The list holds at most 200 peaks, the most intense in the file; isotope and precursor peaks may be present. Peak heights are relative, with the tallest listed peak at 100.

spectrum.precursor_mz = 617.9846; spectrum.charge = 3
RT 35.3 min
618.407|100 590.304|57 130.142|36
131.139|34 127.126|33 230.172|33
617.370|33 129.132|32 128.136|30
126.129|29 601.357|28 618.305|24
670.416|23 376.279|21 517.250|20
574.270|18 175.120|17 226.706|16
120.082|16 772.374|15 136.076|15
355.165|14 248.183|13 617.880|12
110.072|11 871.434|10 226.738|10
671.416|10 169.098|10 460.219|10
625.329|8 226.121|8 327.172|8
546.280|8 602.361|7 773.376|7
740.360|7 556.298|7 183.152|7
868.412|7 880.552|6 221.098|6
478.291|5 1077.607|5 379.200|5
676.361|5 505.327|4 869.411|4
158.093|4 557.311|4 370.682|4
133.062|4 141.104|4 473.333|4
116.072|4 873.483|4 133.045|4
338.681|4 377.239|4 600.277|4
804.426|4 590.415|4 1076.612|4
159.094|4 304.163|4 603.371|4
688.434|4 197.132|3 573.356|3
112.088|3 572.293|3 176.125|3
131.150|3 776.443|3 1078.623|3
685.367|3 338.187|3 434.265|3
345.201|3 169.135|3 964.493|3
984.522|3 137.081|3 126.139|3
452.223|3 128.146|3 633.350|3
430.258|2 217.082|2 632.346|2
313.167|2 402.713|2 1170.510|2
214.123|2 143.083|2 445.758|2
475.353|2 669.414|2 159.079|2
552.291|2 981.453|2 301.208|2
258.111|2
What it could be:
1. (+229.16)-FTM(+15.99)DQLVSEFAYR	secure, 99%
Modifications: a TMT 6/10/11-plex tag on the N-terminus and oxidation on M3
Monoisotopic mass: 1850.9076 Da
Error: +13.2 ppm
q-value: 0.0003
Order not fixed by the main ion series: S8-E9, F10-A11
Assigned peaks:
- 175.120: y1
- 338.187: y2
- 556.298: y4
- 772.374: y6
- 871.434: y7
- 984.522: y8
- 377.239: b1
- 478.291: b2
- 625.329: b3
- 740.360: b4
- 868.412: b5
- 158.093: y1-17
- 676.361: b4-64
- 804.426: b5-64
- 964.493: b6-17
- 112.088: immonium R-17
- 120.082: immonium F
- 136.076: immonium Y
- 230.172: intact tag
- 126.129: reporter
- 127.126: reporter
- 128.136: reporter
- 129.132: reporter
- 130.142: reporter
- 131.139: reporter
- 131.150: reporter
- 137.081: immonium Y isotope
- 176.125: y1 isotope
- 557.311: y4 isotope
- 773.376: y6 isotope
- 869.411: b5 isotope

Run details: Origin (species): Arabidopsis thaliana. The sample: material: whole seedlings. The peptides come from proteins digested with trypsin. How were the spectra acquired? On Q Exactive, using HCD.